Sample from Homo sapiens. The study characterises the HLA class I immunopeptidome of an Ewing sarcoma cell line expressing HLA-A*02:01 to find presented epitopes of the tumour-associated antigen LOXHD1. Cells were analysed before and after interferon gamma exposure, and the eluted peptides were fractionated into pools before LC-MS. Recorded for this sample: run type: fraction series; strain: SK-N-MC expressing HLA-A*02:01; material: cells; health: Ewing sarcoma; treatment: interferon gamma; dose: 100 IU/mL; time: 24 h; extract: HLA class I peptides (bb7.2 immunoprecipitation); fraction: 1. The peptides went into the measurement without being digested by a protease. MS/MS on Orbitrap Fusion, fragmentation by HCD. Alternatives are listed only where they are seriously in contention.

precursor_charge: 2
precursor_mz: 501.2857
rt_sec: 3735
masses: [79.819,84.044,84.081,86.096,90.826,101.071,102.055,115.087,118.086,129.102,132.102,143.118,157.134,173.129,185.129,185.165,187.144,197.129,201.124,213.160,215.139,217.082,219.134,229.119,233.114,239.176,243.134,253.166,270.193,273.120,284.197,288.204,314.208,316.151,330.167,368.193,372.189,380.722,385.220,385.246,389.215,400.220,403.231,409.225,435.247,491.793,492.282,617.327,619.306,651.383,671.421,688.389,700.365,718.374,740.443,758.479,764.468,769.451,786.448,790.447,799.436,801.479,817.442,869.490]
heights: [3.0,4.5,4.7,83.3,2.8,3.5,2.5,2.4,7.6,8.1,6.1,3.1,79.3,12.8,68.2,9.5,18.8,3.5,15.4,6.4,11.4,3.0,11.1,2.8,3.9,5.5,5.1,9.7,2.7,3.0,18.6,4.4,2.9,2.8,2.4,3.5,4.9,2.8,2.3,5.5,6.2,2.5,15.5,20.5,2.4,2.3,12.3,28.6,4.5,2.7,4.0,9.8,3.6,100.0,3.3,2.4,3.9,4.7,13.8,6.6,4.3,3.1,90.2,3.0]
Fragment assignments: 86.096 [immonium L/I], 118.086 [y1], 157.134 [a2], 173.129 [internal VT-CO], 185.129 [b2], 185.165 [internal LV-CO], 201.124 [internal VT], 213.160 [internal LV], 217.082 [internal TD], 229.119 [internal DL], 233.114 [y2], 270.193 [internal LR], 284.197 [b3], 314.208 [internal LVT], 316.151 [internal VTD], 330.167 [internal TDL], 372.189 [y3-NH3], 385.220 [internal DLR], 385.246 [b4], 389.215 [y3], 400.220 [y7-H2O^2], 409.225 [y7^2], 492.282 [p-H2O^2], 617.327 [y5], 700.365 [y6-H2O], 718.374 [y6], 769.451 [b7], 799.436 [y7-H2O], 817.442 [y7]
Putative IDs:
#1 ALVTDLRDV (99%)
Chemical formula: C43H76N12O15
Calculated monoisotopic mass: 1000.5553 Da
Explained intensity: 76%
Bonds covered: 6 of 8
From protein: Phosphoribosylformylglycinamidine synthase (PFAS, O15067)
Position in protein: 754-762
Neutral mass: 1000.557 Da
Residues whose order the peaks leave open: A1-L2, D5-L6